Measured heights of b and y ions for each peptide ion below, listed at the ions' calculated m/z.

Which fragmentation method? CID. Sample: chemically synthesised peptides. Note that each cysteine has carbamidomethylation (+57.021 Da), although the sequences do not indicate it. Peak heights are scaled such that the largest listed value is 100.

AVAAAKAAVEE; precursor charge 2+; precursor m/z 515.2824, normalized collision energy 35
* 148.0604  5 y1
* 171.1128  18 b2
* 242.1499  18 b3
* 277.1030  30 y2
* 313.1870  18 b4
* 376.1714  32 y3
* 377.2345  7 b9^2
* 384.2242  28 b5
* 430.2296  25 y9^2
* 441.7558  21 b10^2
* 447.2086  9 y4
* 479.7638  4 y10^2
* 583.3562  12 b7
* 646.3406  27 y6
* 654.3933  49 b8
* 717.3777  42 y7
* 753.4617  94 b9
* 788.4149  28 y8
* 859.4520  100 y9
* 882.5043  46 b10

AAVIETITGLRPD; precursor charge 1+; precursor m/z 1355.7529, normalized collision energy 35
* 484.2766  2 b5
* 500.2827  1 y4
* 557.3042  10 y5
* 585.3243  4 b6
* 658.3519  7 y6
* 698.4083  3 b7
* 771.4359  7 y7
* 799.4560  2 b8
* 856.4775  6 b9
* 872.4836  78 y8
* 969.5615  4 b10
* 1001.5262  6 y9
* 1114.6102  8 y10
* 1125.6626  100 b11
* 1213.6787  11 y11
* 1222.7155  28 b12
* 1284.7158  3 y12

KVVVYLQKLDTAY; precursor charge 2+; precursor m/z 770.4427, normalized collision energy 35
* 253.1183  2 y2
* 327.2391  17 b3
* 354.1660  6 y3
* 355.6896  2 y6^2
* 415.7604  4 b7^2
* 426.3075  33 b4
* 469.1929  4 y4
* 476.2609  6 y8^2
* 479.8078  4 b8^2
* 536.3499  4 b9^2
* 557.7926  4 y9^2
* 582.2770  10 y5
* 589.3708  40 b5
* 593.8633  19 b10^2
* 607.3268  10 y10^2
* 644.3872  27 b11^2
* 656.8610  40 y11^2
* 679.9058  100 b12^2
* 702.4549  52 b6
* 706.3952  19 y12^2
* 710.3719  38 y6
* 830.5134  35 b7
* 838.4305  21 y7
* 951.5146  31 y8
* 958.6084  15 b8
* 1071.6925  23 b9
* 1114.5779  58 y9
* 1186.7194  35 b10
* 1213.6464  33 y10
* 1287.7671  6 b11
* 1312.7147  27 y11
* 1358.8042  2 b12
* 1411.7832  6 y12

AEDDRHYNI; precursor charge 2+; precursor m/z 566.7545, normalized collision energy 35
* 201.0870  5 b2
* 246.1448  6 y2
* 294.1246  1 b5^2
* 316.1139  5 b3
* 409.2082  18 y3
* 431.1409  2 b4
* 444.1858  11 b7^2
* 466.7147  52 y7^2
* 501.2072  100 b8^2
* 531.2360  7 y8^2
* 546.2671  2 y4
* 587.2420  1 b5
* 702.3682  4 y5
* 724.3009  7 b6
* 817.3951  7 y6
* 887.3642  11 b7
* 932.4221  7 y7
* 1001.4072  4 b8